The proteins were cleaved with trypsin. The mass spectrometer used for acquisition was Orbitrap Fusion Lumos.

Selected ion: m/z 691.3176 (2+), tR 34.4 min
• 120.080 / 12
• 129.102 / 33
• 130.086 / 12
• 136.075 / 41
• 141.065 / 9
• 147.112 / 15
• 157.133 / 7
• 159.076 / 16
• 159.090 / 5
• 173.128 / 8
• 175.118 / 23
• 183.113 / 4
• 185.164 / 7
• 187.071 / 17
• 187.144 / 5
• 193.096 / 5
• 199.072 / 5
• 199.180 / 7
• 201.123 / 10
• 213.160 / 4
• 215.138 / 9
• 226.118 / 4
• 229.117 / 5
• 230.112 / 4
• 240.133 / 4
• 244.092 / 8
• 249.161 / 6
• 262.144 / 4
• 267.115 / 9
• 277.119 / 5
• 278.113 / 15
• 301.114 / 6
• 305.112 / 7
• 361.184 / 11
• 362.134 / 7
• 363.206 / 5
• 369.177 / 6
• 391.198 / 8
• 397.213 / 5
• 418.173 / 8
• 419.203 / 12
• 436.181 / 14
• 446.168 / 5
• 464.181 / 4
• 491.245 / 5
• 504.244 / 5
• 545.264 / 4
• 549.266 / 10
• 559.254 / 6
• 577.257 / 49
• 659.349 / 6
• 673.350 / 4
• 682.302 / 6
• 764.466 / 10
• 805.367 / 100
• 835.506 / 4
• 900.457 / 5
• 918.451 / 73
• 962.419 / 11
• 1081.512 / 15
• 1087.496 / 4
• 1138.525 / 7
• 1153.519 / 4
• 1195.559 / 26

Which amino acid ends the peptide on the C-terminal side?
R, arginine.

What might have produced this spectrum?
GEGGYLIN(deam)SEGER, probability 98%

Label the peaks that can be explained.
175.118 [y1]; 361.184 [y3]; 918.451 [y8]; 1081.512 [y9]; 1138.525 [y10]; 1195.559 [y11]; 187.071 [b2]; 244.092 [b3]; 301.114 [b4]; 464.181 [b5]; 577.257 [b6]; 805.367 [b8]; 446.168 [b5-H2O]; 559.254 [b6-H2O]; 159.076 [a2]; 436.181 [a5]; 549.266 [a6]; 682.302 [prec-H2O++]; 201.123 [internal-IN(deam)-CO]; 229.117 [internal-IN(deam)]; 278.113 [internal-GGY]; 391.198 [internal-GGYL]; 136.075 [Imm-Y]

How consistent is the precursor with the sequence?
Using the theoretical m/z of 691.3151, one obtains an error of +3.6 ppm.

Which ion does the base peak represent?
The ion b8 accounts for m/z 805.367: the first 8 residues (GEGGYLIN), charge 1+.